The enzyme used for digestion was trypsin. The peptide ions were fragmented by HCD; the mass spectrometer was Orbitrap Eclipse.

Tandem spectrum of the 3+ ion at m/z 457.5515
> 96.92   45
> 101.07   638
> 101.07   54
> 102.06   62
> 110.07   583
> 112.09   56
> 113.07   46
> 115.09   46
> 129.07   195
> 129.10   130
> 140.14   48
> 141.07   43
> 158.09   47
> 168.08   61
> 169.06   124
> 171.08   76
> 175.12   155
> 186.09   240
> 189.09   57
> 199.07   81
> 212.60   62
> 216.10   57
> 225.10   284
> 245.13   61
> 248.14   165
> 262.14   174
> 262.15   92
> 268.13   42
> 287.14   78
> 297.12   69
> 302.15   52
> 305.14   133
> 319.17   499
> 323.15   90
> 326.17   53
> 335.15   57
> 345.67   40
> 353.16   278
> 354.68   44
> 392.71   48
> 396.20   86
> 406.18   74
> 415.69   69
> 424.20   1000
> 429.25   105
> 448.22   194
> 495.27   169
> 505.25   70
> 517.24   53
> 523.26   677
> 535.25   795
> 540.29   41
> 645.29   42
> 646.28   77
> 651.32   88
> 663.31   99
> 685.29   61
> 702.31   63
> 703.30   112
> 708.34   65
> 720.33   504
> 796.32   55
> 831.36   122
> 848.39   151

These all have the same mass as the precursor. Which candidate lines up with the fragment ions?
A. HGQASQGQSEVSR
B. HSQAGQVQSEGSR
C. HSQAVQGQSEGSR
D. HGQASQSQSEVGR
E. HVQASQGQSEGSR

Candidate C: HSQAVQGQSEGSR. The b and y ions that match come to 4 for A, 14 for B, 19 for C, 3 for D and 15 for E.

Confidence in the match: confident
Annotated peaks: y1 (175.12), y2 (262.15), y3 (319.17), y4 (448.22), y5 (535.25), y5^2+ (268.13), y6 (663.31), y7 (720.33), y8 (848.39), b2 (225.10), b3 (353.16), b4 (424.20), b4^2+ (212.60), b5 (523.26), b5^2+ (262.14), b6 (651.32), b6^2+ (326.17), b7 (708.34), b7^2+ (354.68), y1-NH3 (158.09), y2-NH3 (245.13), y3-NH3 (302.15), y4-NH3^2+ (216.10), y5-H2O (517.24), y6-H2O (645.29), y6-NH3 (646.28), y6-H2O^2+ (323.15), y7-H2O (702.31), y7-NH3 (703.30), y8-NH3 (831.36), y8-H2O^2+ (415.69), b3-H2O (335.15), b3-H2O^2+ (168.08), b4-H2O (406.18), b5-H2O (505.25), b7-H2O^2+ (345.67), a4 (396.20), a5 (495.27), QG internal (186.09), SQA internal (287.14), imm(Q) (101.07), imm(E) (102.06), imm(H) (110.07), imm(R-NH3) (112.09)